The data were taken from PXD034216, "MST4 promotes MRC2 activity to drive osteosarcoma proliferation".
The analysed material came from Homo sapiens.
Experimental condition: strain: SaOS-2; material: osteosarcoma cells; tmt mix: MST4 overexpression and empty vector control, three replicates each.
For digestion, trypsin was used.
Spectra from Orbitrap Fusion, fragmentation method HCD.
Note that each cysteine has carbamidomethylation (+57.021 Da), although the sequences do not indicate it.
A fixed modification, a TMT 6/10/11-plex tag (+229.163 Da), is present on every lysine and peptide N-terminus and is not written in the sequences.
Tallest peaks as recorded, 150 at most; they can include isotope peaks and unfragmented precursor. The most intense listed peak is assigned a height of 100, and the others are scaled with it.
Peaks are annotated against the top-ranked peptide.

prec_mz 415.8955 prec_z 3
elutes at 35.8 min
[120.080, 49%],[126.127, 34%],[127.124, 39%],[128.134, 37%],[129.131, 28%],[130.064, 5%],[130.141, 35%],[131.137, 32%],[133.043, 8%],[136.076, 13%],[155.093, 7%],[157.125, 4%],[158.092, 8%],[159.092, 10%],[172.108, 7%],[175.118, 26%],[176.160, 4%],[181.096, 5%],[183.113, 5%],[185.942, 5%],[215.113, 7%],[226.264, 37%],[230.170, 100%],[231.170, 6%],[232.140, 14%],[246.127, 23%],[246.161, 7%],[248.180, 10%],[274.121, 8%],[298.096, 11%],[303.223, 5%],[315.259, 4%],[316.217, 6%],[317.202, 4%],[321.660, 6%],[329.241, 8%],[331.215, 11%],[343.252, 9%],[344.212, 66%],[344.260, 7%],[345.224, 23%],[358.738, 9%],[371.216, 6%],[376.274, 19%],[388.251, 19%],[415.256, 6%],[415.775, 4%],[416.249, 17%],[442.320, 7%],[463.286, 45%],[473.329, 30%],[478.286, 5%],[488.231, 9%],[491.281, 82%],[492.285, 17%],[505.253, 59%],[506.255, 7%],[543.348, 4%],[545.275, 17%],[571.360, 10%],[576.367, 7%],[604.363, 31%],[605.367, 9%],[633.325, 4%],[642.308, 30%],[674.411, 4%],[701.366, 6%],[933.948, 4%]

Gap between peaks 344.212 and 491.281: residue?
Subtraction gives 147.069, which matches the residue mass of phenylalanine (F) (147.068).

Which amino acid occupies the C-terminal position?
Residue: arginine (R).

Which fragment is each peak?
- 175.118: y1+ +R
- 232.140: y2+ +G
- 345.224: y3+ +L
- 505.253: y4+ +C
- 642.308: y5+ +H
- 321.660: y5++
- 344.212: b1+ +N
- 491.281: b2+ +F
- 604.363: b3+ +L
- 371.216: b4++ +H
- 158.092: y1-NH3+
- 215.113: y2-NH3+
- 488.231: y4-NH3+
- 316.217: a1+
- 463.286: a2+
- 576.367: a3+
- 246.127: internal-CL-CO
- 274.121: internal-CL
- 298.096: internal-HC
- 120.080: imm. F
- 133.043: imm. C(cam)
- 230.170: cleaved tag
- 126.127: tag reporter
- 127.124: tag reporter
- 128.134: tag reporter
- 129.131: tag reporter
- 130.141: tag reporter
- 131.137: tag reporter
- 231.170: cleaved tag isotope
- 492.285: b2+ isotope
- 506.255: y4+ isotope
- 605.367: b3+ isotope

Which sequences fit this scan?
NFLHCLGR
Reliability: very strong, 99%

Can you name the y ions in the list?
y1, y2, y3, y4 and y5.

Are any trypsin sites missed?
No missed cleavages.

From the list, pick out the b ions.
b1, b2, b3 and b4.

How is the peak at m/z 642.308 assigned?
At m/z 642.308 the ion is y5+, which denotes the last 5 residues (HCLGR), charge 1+.